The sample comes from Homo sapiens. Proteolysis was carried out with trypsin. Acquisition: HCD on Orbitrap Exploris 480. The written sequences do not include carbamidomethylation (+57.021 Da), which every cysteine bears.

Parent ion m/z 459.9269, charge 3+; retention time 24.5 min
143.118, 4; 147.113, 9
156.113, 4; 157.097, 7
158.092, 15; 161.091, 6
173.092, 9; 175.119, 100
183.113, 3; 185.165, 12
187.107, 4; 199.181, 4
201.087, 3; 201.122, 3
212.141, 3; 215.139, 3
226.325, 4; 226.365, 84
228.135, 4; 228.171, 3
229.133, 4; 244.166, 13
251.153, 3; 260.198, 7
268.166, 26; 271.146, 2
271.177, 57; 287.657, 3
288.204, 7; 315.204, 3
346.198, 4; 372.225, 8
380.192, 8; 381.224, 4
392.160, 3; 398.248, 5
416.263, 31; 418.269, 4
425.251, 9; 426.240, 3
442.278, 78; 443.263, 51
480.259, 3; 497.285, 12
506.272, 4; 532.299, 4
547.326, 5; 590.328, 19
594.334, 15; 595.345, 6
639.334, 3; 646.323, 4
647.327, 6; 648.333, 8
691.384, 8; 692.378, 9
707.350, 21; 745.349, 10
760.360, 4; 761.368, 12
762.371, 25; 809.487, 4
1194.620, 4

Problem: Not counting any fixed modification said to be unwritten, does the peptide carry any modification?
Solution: Negative.

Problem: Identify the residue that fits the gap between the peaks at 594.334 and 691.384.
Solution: A difference of 97.050 is observed; it matches proline (P), residue mass 97.053.

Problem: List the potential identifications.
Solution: IHEPLPPPPPQR
Probability: 0.99

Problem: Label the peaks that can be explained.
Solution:
y1-NH3: 158.092
y1: 175.119
b2: 251.153
y6++: 346.198
b3: 380.192
y4-NH3: 480.259
y4: 497.285
b5: 590.328
y5: 594.334
y6: 691.384

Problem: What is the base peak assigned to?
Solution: m/z 175.119, ion y1, the last residue (R), charge 1+.